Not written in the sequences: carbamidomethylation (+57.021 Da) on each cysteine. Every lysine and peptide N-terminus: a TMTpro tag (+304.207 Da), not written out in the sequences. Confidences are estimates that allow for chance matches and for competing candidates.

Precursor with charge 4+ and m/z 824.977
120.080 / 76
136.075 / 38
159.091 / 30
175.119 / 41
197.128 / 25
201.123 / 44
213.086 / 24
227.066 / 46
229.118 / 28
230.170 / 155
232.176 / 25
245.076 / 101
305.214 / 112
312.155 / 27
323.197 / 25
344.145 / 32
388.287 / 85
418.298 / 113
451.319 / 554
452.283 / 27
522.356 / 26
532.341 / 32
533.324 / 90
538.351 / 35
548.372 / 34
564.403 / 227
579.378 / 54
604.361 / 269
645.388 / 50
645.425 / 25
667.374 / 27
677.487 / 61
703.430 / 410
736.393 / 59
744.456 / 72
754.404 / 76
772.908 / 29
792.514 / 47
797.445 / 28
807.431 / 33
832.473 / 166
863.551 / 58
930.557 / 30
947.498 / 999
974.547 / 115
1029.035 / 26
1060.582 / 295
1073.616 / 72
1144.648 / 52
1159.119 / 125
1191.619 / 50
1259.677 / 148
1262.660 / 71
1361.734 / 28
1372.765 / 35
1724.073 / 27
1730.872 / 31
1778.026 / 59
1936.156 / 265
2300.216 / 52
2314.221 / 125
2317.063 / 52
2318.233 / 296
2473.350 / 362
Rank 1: LDAVEDLMAVPDKVTEVADLLK
Confidence: 0.99
Modified residues: only the fixed ones | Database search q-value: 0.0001 | Observed mass: 3295.879 Da | Residues whose order the peaks leave open: P11-D12, K13-V17
Assigned peaks:
120.080 / 76 (n/a)
136.075 / 38 (n/a)
159.091 / 30 (n/a)
175.119 / 41 (n/a)
197.128 / 25 (internal VP)
201.123 / 44 (internal VT)
213.086 / 24 (internal PD)
227.066 / 46 (internal ED-H2O)
229.118 / 28 (internal VE)
230.170 / 155 (n/a)
232.176 / 25 (n/a)
245.076 / 101 (internal ED)
305.214 / 112 (intact tag)
312.155 / 27 (internal VPD)
323.197 / 25 (n/a)
344.145 / 32 (internal VED)
388.287 / 85 (n/a)
418.298 / 113 (b1+)
451.319 / 554 (y1+)
452.283 / 27 (n/a)
522.356 / 26 (n/a)
532.341 / 32 (n/a)
533.324 / 90 (b2+)
538.351 / 35 (n/a)
548.372 / 34 (n/a)
564.403 / 227 (y2+)
579.378 / 54 (n/a)
604.361 / 269 (b3+)
645.388 / 50 (internal PDK)
645.425 / 25 (n/a)
667.374 / 27 (n/a)
677.487 / 61 (y3+)
703.430 / 410 (b4+)
736.393 / 59 (n/a)
744.456 / 72 (internal VPDK)
754.404 / 76 (n/a)
772.908 / 29 (n/a)
792.514 / 47 (y4+)
797.445 / 28 (n/a)
807.431 / 33 (n/a)
832.473 / 166 (b5+)
863.551 / 58 (y5+)
930.557 / 30 (n/a)
947.498 / 999 (b6+)
974.547 / 115 (internal PDKVTE)
1029.035 / 26 (n/a)
1060.582 / 295 (b7+)
1073.616 / 72 (n/a)
1144.648 / 52 (n/a)
1159.119 / 125 (n/a)
1191.619 / 50 (b8+)
1259.677 / 148 (n/a)
1262.660 / 71 (b9+)
1361.734 / 28 (b10+)
1372.765 / 35 (n/a)
1724.073 / 27 (y10+)
1730.872 / 31 (n/a)
1778.026 / 59 (n/a)
1936.156 / 265 (y12+)
2300.216 / 52 (n/a)
2314.221 / 125 (n/a)
2317.063 / 52 (n/a)
2318.233 / 296 (b16-NH3+)
2473.350 / 362 (n/a)

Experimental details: The origin of the sample is Mus musculus. enzyme=trypsin. MS used: Orbitrap Fusion Lumos.